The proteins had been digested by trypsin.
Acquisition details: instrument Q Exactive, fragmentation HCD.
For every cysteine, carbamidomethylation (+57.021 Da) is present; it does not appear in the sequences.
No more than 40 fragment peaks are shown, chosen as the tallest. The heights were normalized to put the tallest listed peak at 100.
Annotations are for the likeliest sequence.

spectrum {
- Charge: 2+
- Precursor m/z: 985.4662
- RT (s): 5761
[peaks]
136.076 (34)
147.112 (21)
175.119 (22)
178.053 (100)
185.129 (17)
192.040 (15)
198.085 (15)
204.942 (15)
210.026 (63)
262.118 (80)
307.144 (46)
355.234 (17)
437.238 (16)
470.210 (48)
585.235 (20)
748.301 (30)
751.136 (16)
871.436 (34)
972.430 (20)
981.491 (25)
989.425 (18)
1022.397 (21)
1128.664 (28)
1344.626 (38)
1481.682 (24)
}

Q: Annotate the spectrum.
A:
mz,ion
147.11,y1 +K
307.14,y2 +C
470.21,y3 +Y
585.24,y4 +D
748.30,y5 +Y
1344.63,y11
1481.68,y12 +H
262.12,b2 +FN
981.49,b9
136.08,imm. Y

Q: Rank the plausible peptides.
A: FNVQHNAAVQIYDYCK (almost certain)

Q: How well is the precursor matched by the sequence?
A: From the calculated m/z, 985.4649, an error of +1.3 ppm follows.

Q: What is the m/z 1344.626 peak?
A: m/z 1344.626: y11, the last 11 residues (NAAVQIYDYCK), charge 1+.

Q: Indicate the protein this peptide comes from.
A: Major vault protein (LtaPh_0500700, A0A640KE01, Leishmania tarentolae), residues 452 to 467.

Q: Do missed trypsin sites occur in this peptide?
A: There are none.